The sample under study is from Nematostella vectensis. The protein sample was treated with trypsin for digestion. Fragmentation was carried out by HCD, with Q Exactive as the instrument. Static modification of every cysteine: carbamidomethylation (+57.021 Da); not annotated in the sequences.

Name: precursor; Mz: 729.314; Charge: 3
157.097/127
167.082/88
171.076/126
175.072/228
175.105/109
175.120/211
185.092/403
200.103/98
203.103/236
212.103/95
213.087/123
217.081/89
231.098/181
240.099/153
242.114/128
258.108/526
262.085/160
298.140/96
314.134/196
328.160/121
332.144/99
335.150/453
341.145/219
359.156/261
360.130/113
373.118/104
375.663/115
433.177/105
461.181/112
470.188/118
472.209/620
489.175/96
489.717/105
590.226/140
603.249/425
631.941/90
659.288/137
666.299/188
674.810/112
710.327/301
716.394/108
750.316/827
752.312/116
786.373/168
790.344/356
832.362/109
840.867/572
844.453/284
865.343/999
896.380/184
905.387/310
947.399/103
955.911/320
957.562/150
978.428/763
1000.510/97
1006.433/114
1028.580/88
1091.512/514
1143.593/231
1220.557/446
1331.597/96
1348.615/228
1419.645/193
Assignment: SSTTETCAQELLDFMHCR, very strong, 99%
Modifications: only the fixed ones
Molecular formula: C88H140N26O33S3
Theoretical neutral mass: 2184.9238 Da
Cleavages seen: 16 of 17
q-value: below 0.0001
Source protein: Ubiquinol-cytochrome C reductase hinge domain-containing protein (NEMVEDRAFT_v1g243558, A7S8G0)
Peak labels: 175.072 (b2); 175.120 (y1); 185.092 (internal TT-H2O); 200.103 (internal AQ); 203.103 (internal TT); 213.087 (internal TE-H2O); 231.098 (internal TE); 258.108 (b3-H2O); 262.085 (internal TC); 314.134 (internal TTE-H2O); 332.144 (internal TTE); 335.150 (y2); 359.156 (b4-H2O); 375.663 (y5^2); 433.177 (y6^2); 461.181 (internal TCAQ); 472.209 (y3); 489.175 (internal CAQE); 489.717 (y7^2); 603.249 (y4); 666.299 (y10-NH3^2); 674.810 (y10^2); 710.327 (y11^2); 750.316 (y5); 790.344 (y12^2); 832.362 (y13-NH3^2); 840.867 (y13^2); 865.343 (y6); 896.380 (y14-H2O^2); 905.387 (y14^2); 947.399 (y15-NH3^2); 955.911 (y15^2); 978.428 (y7); 1091.512 (y8); 1220.557 (y9); 1331.597 (y10-NH3); 1348.615 (y10); 1419.645 (y11)
Looks chimeric with: DTVDAIQDELLAR, 2+, precursor 729.87. Ions: 217.081 (b2); 716.394 (y6); 844.453 (y7); 1028.580 (y9); 1143.593 (y10)